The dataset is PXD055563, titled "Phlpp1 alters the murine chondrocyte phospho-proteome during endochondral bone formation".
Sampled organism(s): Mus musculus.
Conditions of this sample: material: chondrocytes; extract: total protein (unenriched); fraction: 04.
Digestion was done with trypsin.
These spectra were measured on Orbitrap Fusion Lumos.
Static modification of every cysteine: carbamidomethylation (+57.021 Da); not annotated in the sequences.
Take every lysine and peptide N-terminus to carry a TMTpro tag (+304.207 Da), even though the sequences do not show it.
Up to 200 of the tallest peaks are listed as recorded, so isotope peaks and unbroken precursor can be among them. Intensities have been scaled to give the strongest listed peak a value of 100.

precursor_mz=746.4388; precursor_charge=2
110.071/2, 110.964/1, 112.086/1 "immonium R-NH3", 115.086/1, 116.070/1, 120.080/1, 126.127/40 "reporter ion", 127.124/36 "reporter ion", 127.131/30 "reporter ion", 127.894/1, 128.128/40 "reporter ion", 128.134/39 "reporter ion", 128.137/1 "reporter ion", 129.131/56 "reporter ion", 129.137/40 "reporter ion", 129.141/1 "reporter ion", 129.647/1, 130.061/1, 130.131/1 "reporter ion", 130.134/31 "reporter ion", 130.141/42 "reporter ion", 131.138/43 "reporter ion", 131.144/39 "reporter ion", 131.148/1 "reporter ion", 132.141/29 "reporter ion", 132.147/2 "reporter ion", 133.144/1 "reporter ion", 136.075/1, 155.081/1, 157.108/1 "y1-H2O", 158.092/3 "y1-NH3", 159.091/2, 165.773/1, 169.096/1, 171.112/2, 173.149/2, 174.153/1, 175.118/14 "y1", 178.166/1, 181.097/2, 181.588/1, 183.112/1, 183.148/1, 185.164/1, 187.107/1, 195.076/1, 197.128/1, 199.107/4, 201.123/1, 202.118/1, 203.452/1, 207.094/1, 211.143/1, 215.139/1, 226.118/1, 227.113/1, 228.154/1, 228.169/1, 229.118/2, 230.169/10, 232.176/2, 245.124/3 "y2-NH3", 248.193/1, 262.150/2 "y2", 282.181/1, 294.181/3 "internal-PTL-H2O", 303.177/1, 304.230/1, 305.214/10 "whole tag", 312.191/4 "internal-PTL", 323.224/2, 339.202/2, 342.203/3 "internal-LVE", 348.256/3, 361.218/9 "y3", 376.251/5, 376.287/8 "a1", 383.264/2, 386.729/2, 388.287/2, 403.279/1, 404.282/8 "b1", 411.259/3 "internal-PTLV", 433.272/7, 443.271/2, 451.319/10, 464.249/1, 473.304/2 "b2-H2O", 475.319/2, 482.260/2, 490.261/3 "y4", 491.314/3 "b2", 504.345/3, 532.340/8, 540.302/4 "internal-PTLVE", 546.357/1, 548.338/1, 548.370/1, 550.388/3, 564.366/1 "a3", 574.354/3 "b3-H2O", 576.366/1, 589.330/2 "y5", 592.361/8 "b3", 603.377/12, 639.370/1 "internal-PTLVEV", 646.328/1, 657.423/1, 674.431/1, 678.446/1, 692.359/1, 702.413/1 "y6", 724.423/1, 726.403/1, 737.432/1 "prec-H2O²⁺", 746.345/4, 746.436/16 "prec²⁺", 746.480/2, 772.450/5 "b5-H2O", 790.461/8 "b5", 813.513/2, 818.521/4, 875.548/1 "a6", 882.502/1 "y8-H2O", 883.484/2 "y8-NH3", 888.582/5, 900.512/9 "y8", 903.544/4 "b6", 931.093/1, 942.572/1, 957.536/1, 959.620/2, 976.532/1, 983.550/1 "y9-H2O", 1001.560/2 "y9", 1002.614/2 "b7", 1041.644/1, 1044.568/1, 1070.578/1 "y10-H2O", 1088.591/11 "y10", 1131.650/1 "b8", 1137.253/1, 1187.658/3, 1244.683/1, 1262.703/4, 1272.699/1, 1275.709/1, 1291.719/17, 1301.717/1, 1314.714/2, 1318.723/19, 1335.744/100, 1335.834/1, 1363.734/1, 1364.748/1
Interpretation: VSTPTLVEVSR, 0.99
Mods: only the fixed ones; Precursor neutral mass: 1490.863 Da; Termini: one end was not made by the enzyme